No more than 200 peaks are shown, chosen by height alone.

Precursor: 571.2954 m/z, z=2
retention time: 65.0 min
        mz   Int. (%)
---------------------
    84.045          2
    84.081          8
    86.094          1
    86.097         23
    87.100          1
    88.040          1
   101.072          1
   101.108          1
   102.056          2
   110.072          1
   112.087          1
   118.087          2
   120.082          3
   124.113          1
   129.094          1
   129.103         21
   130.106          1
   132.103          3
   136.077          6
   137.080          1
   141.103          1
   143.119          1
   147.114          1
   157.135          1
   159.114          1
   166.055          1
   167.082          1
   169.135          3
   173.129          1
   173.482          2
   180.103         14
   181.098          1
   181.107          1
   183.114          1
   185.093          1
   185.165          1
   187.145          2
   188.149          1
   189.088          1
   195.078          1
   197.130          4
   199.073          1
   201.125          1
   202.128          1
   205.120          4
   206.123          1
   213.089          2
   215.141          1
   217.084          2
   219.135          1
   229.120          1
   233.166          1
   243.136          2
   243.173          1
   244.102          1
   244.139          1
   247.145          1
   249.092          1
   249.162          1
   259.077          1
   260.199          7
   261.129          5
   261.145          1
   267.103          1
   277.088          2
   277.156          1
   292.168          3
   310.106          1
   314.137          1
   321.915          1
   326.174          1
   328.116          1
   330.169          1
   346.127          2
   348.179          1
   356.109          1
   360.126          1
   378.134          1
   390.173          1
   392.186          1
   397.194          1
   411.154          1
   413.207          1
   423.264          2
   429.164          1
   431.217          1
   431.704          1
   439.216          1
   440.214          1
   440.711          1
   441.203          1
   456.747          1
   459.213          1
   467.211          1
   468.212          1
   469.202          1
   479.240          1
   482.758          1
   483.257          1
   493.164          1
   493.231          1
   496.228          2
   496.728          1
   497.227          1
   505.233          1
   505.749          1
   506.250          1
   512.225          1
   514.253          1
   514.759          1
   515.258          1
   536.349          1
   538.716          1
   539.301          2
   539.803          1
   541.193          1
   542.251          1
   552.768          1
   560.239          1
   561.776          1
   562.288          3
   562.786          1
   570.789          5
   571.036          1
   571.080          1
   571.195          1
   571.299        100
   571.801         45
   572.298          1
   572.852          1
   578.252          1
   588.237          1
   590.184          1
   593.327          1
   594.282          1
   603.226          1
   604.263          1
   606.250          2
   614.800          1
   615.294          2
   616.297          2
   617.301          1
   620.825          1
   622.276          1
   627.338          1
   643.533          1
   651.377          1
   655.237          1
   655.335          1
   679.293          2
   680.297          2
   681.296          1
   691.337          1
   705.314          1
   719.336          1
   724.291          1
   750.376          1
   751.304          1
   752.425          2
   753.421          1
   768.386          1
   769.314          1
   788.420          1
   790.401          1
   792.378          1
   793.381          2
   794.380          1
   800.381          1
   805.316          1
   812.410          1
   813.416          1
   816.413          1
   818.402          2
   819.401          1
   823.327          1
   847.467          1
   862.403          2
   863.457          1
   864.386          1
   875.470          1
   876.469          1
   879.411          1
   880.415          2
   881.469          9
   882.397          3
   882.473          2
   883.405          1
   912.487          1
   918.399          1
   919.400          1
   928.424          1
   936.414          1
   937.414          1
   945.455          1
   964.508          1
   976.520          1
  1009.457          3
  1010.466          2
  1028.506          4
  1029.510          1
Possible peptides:
1) LM(ox)ETDLYKL, probability 99%
PTMs: oxidation on M2
Bond coverage: 8 of 8
Order taken from the database: none
Fragment annotation:
- 84.045: E-H2O immonium
- 84.081: K-NH3 immonium
- 86.097: L/I immonium
- 87.100: L/I immonium isotope
- 88.040: D immonium
- 101.108: K immonium
- 102.056: E immonium
- 132.103: y1
- 136.077: Y immonium
- 137.080: Y immonium isotope
- 197.130: b2-CH4SO
- 243.173: y2-NH3
- 260.199: y2
- 261.129: b2
- 326.174: b3-CH4SO
- 328.116: int(ETD-H2O)
- 330.169: int(TDL)
- 346.127: int(ETD)
- 360.126: int(M(ox)ET-H2O)
- 378.134: int(M(ox)ET)
- 390.173: b3
- 392.186: int(DLY)
- 423.264: y3
- 459.213: int(ETDL)
- 482.758: y8-CH4SO²⁺
- 483.257: y8-CH4SO²⁺ isotope
- 493.164: int(M(ox)ETD)
- 493.231: int(TDLY)
- 505.749: b8²⁺
- 506.250: b8²⁺ isotope
- 514.759: y8²⁺
- 515.258: y8²⁺ isotope
- 536.349: y4
- 539.301: parent-CH4SO²⁺
- 539.803: parent-CH4SO²⁺ isotope
- 542.251: b5-CH4SO
- 562.288: parent-H2O²⁺
- 562.786: parent-H2O²⁺ isotope
- 571.299: parent²⁺
- 571.801: parent²⁺ isotope
- 572.298: parent²⁺ 2nd isotope
- 578.252: a5
- 588.237: b5-H2O
- 606.250: b5
- 651.377: y5
- 655.335: b6-CH4SO
- 691.337: a6
- 719.336: b6
- 752.425: y6
- 753.421: y6 isotope
- 818.402: b7-CH4SO
- 819.401: b7-CH4SO isotope
- 863.457: y7-H2O
- 864.386: b7-H2O
- 881.469: y7
- 882.397: b7
- 882.473: y7 isotope
- 883.405: b7 isotope
- 964.508: y8-CH4SO
- 1028.506: y8
- 1029.510: y8 isotope
Probably mixed in: RM(ox)YPDLSEL (2+, m/z 570.27): y2 261.145, y3 348.179, b3 467.211, b5 679.293, b6 792.378, b7 879.411

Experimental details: The sample was prepared from Homo sapiens. Sample details: run type: fraction series; strain: SK-N-MC expressing HLA-A*02:01; material: cells; health: Ewing sarcoma; treatment: interferon gamma; dose: 100 IU/mL; time: 24 h; extract: HLA class I peptides (bb7.2 immunoprecipitation); fraction: 4. The peptides were measured without protease digestion. The measurements used Orbitrap Fusion as the mass spectrometer and HCD for fragmentation.